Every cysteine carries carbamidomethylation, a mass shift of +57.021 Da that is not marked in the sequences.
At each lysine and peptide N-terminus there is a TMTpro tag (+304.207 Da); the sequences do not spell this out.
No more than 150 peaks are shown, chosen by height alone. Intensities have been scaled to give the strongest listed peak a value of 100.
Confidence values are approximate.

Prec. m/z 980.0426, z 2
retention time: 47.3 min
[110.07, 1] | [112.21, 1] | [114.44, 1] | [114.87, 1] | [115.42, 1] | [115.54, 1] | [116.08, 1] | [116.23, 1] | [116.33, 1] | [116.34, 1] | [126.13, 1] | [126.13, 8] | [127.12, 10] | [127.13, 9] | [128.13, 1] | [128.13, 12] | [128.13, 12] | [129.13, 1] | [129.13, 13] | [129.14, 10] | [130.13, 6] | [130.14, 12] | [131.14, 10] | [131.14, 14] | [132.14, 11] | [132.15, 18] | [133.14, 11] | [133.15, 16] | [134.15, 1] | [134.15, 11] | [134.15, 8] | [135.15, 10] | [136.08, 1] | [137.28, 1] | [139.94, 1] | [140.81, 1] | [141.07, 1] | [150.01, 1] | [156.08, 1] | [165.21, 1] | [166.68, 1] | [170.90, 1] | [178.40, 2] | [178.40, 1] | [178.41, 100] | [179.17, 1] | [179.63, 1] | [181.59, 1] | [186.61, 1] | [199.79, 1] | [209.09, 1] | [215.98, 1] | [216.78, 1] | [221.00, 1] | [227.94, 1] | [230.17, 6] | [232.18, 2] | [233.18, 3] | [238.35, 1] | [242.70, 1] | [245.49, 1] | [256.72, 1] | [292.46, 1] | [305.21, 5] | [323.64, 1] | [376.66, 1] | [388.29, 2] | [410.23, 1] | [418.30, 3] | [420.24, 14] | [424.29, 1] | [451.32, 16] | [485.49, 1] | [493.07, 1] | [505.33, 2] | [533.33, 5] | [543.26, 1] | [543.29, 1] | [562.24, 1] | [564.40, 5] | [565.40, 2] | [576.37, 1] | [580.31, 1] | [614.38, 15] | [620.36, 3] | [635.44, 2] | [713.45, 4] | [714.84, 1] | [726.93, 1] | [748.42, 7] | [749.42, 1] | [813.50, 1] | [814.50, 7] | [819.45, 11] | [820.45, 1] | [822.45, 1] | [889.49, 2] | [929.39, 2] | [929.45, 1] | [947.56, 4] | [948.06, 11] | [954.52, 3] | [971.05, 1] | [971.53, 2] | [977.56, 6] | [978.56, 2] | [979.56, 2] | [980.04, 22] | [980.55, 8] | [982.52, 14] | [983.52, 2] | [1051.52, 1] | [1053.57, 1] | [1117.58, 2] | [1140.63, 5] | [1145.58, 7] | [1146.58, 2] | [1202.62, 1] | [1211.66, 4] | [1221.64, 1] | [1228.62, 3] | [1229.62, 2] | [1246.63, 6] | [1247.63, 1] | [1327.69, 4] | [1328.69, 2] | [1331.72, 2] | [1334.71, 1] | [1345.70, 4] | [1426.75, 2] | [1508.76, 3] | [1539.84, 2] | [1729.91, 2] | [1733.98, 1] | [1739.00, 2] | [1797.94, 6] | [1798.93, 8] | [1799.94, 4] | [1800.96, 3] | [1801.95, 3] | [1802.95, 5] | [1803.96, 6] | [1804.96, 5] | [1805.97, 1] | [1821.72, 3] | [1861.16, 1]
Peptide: DISQAYYTVYK - very strong, 99%
Error: +3.1 ppm | Matched intensity: 62% | Protein match: Annexin A3 (ANXA3, P12429) | Location: 127-137 | Organism: Homo sapiens | Residues whose order the peaks leave open: none
Fragment matches: tag reporter (126.13) | tag reporter (126.13) | tag reporter (127.12) | tag reporter (127.13) | tag reporter (128.13) | tag reporter (128.13) | tag reporter (128.13) | tag reporter (129.13) | tag reporter (129.13) | tag reporter (129.14) | tag reporter (130.13) | tag reporter (130.14) | tag reporter (131.14) | tag reporter (131.14) | tag reporter (132.14) | tag reporter (132.15) | tag reporter (133.14) | tag reporter (133.15) | tag reporter (134.15) | tag reporter (134.15) | tag reporter (134.15) | tag reporter (135.15) | immonium Y (136.08) | cleaved tag (305.21) | b1 (420.24) | y1 (451.32) | a2 (505.33) | b2 (533.33) | y2 (614.38) | b3 (620.36) | y3 (713.45) | b4 (748.42) | b4 iso1 (749.42) | y4 (814.50) | b5 (819.45) | b5 iso1 (820.45) | a6 (954.52) | precursor-NH3++ (971.53) | y5 (977.56) | y5 iso1 (978.56) | y5 iso2 (979.56) | precursor++ (980.04) | precursor++ iso1 (980.55) | b6 (982.52) | b6 iso1 (983.52) | a7 (1117.58) | y6 (1140.63) | b7 (1145.58) | b7 iso1 (1146.58) | y7 (1211.66) | b8-H2O (1228.62) | b8-H2O iso1 (1229.62) | b8 (1246.63) | b8 iso1 (1247.63) | b9-H2O (1327.69) | b9-H2O iso1 (1328.69) | b9 (1345.70) | y9 (1426.75) | b10 (1508.76) | y10 (1539.84)

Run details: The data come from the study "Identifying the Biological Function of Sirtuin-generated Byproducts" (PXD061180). The origin of the sample is Homo sapiens. Conditions of this sample: strain: HCT116; material: cell lysate; extract: soluble fraction after 48-58 °C heat gradient; multiplexed treatments: water control, O-acetyl-ADP-ribose, ADP-ribose, nicotinamide, NAD, AMP (1 mM each). Proteolytic enzyme: trypsin. Fragment spectra were generated by HCD and measured on Orbitrap Fusion Lumos.